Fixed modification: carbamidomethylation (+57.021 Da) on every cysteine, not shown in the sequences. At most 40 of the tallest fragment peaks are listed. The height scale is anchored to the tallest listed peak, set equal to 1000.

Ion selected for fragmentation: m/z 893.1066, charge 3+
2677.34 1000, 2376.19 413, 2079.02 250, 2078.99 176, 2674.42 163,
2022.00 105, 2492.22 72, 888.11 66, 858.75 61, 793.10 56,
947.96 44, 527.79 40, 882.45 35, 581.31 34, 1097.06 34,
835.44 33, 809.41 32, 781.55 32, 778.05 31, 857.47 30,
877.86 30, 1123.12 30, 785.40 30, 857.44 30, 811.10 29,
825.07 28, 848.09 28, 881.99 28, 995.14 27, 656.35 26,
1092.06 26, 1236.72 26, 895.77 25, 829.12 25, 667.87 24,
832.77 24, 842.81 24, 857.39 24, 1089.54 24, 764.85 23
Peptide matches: {"VSDPSLGGAYNGTFDILNEQNRGPR": 0.60, "something unlisted": 0.40}
Measured neutral mass: 2676.298 Da
Peak labels: 656.35 [y(11)++], 2022.00 [y(18)+], 2078.99 [b(20)+], 2376.19 [y(22)+]

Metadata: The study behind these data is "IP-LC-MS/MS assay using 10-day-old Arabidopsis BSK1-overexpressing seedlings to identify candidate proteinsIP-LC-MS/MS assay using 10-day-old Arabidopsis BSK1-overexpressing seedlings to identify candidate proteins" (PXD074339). Sampled organism(s): Arabidopsis thaliana. Conditions of this sample: material: seedlings; time: 10 days; extract: anti-GFP immunoprecipitation. The protein sample was treated with trypsin for digestion. Acquired on timsTOF Pro with CID.